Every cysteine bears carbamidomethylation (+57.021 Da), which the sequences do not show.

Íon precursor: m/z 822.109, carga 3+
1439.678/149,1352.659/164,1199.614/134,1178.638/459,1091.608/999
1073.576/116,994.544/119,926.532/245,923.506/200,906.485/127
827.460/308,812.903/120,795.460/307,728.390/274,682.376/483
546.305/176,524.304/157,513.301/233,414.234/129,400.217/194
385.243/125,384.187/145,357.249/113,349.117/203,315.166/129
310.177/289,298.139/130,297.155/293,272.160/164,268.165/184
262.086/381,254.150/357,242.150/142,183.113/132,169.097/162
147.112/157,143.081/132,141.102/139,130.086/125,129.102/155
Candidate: [+43.0058]-ISALQSAGVVVSMSPAQLGTTIYK
Est. probability: 0.90
Modified residues: carbamylation on the N-terminus
Monoisotopic mass: 2463.3043 Da
Order taken from the database: I1-A3, L4-M13, A16-Q17, G19-T20, T21-I22
Annotated peaks: y1 = 147.112, y2 = 310.177, y4 = 524.304, y6 = 682.376, y7 = 795.460, y9 = 994.544, y10 = 1091.608, y10 2+ = 546.305, y11 = 1178.638, b3 = 315.166, y1-NH3 = 130.086, y8-NH3 = 906.485, b3-H2O = 297.155, a1 = 129.102, internal-PA-CO = 141.102, internal-PA = 169.097, internal-LQ = 242.150, internal-SAL-H2O = 254.150, internal-SAL = 272.160, internal-SPAQ = 384.187, internal-VVVS = 385.243, internal-SALQ = 400.217

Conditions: Taxon: Homo sapiens. Sample details: clinical group: histologically normal; time: adult; material: kidney; extract: SDS-PAGE gel protein fractionation; method: gel fractionation, LTQ Orbitrap Elite; fraction: 25. Proteins were digested with trypsin. Precursor fragmentation: HCD.